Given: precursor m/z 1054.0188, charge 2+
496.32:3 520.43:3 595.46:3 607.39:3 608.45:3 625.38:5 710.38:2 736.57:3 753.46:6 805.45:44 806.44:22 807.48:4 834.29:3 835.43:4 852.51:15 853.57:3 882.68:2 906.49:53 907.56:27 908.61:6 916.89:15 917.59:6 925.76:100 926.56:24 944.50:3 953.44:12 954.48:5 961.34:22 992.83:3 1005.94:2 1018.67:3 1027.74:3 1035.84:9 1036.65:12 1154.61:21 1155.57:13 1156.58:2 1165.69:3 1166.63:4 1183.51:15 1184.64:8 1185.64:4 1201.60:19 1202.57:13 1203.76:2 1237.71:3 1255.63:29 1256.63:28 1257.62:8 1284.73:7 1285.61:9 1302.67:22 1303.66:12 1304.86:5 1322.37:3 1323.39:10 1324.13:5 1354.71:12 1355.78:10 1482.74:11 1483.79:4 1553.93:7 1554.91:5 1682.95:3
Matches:
1. DAAPAQAQVTTFTPTSANSTK - confident
PTMs: none
Elemental formula: C89H143N25O34
Calculated mass: 2106.0229 Da
Cleavages seen: 10 of 20
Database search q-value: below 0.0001
Assigned peaks: 520.43 y5, 625.38 b7, 753.46 b8, 805.45 y8, 806.44 y8 isotope, 834.29 b9-H2O, 835.43 b9-NH3, 852.51 b9, 853.57 b9 isotope, 906.49 y9, 907.56 y9 isotope, 925.76 y18^2+, 953.44 b10, 954.48 b10 isotope, 961.34 y19^2+, 1036.65 b11-H2O or y10-NH3, 1154.61 y11, 1155.57 y11 isotope, 1183.51 b12-H2O, 1201.60 b12, 1202.57 b12 isotope, 1237.71 y12-H2O, 1255.63 y12, 1256.63 y12 isotope, 1284.73 b13-H2O, 1285.61 b13-NH3, 1302.67 b13, 1303.66 b13 isotope, 1354.71 y13, 1355.78 y13 isotope, 1482.74 y14, 1553.93 y15, 1554.91 y15 isotope

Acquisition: Species listed for the study: Bathymodiolus thermophilus and Bathymodiolus azoricus. Sample conditions: material: gill tissue. Peptides were generated by digestion with trypsin. Fragment tolerance: 0.5 m/z.